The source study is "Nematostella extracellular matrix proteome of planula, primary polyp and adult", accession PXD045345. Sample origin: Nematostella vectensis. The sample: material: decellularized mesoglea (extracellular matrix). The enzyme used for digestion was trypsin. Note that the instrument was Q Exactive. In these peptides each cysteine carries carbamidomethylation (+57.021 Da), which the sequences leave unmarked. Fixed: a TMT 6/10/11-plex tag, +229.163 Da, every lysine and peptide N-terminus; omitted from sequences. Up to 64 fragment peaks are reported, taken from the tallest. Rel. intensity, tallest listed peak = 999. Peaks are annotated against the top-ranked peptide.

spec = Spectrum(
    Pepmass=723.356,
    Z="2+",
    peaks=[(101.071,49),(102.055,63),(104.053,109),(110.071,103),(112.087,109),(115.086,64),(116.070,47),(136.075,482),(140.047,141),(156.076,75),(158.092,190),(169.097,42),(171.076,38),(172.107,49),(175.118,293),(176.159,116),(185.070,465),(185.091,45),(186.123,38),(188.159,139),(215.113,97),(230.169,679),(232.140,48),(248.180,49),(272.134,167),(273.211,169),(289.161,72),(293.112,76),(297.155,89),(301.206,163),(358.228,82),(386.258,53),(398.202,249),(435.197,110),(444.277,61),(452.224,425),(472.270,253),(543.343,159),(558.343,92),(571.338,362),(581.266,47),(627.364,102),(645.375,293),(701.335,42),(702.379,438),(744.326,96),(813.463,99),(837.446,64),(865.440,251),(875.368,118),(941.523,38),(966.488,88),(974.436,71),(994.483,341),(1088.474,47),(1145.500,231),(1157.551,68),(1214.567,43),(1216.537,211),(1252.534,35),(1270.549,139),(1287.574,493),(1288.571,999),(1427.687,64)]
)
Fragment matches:
m/z 175.12: y1
m/z 232.14: y2
m/z 289.16: y3
m/z 452.22: y4
m/z 581.27: y5
m/z 744.33: y6
m/z 875.37: y7
m/z 974.44: y8
m/z 1088.47: y9
m/z 1145.50: y10
m/z 301.21: b1
m/z 358.23: b2
m/z 472.27: b3
m/z 571.34: b4
m/z 702.38: b5
m/z 865.44: b6
m/z 994.48: b7
m/z 1157.55: b8
m/z 1214.57: b9
m/z 158.09: y1-NH3
m/z 215.11: y2-NH3
m/z 272.13: y3-NH3
m/z 435.20: y4-NH3
m/z 273.21: a1
m/z 444.28: a3
m/z 543.34: a4
m/z 837.45: a6
m/z 966.49: a7
m/z 293.11: int. YE
m/z 102.06: imm E
m/z 104.05: imm M
m/z 112.09: imm R-NH3
m/z 136.08: imm Y
m/z 230.17: whole tag
Possible peptides:
1) AGNVMYEYGGR - almost certain
Theoretical neutral mass: 1444.6972 Da; Explained intensity: 58%; Bonds covered: 10 of 10; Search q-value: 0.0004; Protein's organism: Nematostella vectensis; Stretches of unproven order: none